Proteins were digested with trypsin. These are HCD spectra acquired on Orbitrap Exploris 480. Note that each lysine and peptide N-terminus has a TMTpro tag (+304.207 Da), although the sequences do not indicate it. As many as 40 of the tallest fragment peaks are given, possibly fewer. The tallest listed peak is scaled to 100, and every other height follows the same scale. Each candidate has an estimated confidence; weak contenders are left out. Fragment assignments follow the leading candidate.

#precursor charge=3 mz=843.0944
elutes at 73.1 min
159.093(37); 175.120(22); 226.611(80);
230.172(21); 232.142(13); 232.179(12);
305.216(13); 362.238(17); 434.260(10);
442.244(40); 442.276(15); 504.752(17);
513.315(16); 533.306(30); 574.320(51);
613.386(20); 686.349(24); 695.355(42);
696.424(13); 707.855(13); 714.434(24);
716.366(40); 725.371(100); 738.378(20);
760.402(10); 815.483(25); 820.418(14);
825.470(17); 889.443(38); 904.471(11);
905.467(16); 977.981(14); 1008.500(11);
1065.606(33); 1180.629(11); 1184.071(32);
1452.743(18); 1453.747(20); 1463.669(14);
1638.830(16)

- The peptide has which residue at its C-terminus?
  R = arginine.

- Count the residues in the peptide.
  A total of 18 residues.

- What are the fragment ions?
  574.320 = b3, 889.443 = b5, 159.093 = imm. W, 1065.606 = y8, 533.306 = y8(2+), 175.120 = y1, 1453.747 = y12+i, 1452.743 = y12, 362.238 = b1, 1638.830 = y13, 305.216 = intact tag, 232.142 = y2, 1180.629 = y9, 760.402 = b4

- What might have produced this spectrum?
  GPDWEWGSQDGGEGKTGR
ID confidence: 99%
Close rivals: none found

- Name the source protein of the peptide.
  E3 ubiquitin-protein ligase MIB2 (Mib2, Q8R516), residues 166 to 183.

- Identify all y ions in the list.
  y1, y2, y8, y9, y12 and y13.

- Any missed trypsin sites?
  Uncut after K15; total 1.